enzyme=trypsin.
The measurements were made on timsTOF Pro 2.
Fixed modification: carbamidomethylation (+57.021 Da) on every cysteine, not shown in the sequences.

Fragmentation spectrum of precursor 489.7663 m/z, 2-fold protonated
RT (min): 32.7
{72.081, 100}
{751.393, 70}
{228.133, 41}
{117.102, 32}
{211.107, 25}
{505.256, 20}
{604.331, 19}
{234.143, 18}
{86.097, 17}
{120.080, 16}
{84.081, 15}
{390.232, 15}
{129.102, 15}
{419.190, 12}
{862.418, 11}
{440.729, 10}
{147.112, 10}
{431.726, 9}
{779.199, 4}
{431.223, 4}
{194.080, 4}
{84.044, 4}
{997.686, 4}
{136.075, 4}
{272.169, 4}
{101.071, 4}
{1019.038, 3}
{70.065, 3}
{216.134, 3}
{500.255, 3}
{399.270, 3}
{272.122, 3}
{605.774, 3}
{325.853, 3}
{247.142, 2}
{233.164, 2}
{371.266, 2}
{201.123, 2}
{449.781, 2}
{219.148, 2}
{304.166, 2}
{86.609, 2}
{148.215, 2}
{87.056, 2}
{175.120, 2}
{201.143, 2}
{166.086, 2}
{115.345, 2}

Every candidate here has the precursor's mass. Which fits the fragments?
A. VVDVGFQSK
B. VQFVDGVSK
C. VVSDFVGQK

VQFVDGVSK, option B. Matched ions (b and y): 2 for A, 7 for B and 2 for C.

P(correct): 0.99
Matched peaks: immonium V 72.081 | immonium Q-NH3 84.044 | immonium K-NH3 84.081 | immonium Q 101.071 | immonium F 120.080 | y1-H2O 129.102 | y1 147.112 | b2-NH3 211.107 | y2-H2O 216.134 | internal-FV-CO 219.148 | b2 228.133 | y2 234.143 | internal-FV 247.142 | internal-VDG 272.122 | y4 390.232 | internal-FVDG 419.190 | y8-H2O^2 431.223 | y5 505.256 | y6 604.331 | y7 751.393 | y8-NH3 862.418